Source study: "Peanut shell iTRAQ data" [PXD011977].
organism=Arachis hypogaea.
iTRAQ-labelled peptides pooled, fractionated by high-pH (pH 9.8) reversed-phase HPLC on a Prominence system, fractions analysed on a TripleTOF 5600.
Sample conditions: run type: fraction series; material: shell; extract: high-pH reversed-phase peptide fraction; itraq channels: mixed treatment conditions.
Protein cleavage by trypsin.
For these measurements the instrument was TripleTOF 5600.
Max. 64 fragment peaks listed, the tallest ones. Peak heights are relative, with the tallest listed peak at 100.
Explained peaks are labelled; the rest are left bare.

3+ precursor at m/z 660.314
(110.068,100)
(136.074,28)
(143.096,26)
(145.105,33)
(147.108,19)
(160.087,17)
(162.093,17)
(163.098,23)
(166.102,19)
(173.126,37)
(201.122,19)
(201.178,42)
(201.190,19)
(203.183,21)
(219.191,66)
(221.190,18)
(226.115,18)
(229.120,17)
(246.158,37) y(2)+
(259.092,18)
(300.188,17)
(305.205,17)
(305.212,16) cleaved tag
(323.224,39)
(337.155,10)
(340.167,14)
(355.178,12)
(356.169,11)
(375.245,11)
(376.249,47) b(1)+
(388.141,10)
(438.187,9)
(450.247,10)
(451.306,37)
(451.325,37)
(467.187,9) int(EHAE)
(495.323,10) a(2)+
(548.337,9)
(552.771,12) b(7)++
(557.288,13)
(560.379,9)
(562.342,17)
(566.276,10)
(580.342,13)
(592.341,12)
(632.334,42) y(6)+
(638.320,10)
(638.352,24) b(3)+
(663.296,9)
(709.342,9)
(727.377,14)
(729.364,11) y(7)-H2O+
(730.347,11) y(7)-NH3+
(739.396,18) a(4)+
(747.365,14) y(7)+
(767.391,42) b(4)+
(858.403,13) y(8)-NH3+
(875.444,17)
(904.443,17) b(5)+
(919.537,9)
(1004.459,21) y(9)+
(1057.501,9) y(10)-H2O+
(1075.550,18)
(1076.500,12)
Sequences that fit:
1) [iTRAQ8plex]-AFN[Deamidated]EHAEQDGSIEAR, secure
PTMs: an iTRAQ 8-plex tag on the N-terminus and deamidation on N3; Elemental formula: C76[13C]7H127N24[15N]O31; Matched intensity: 26%; Residues whose order the peaks leave open: F2-N3, G10-E13, A14-R15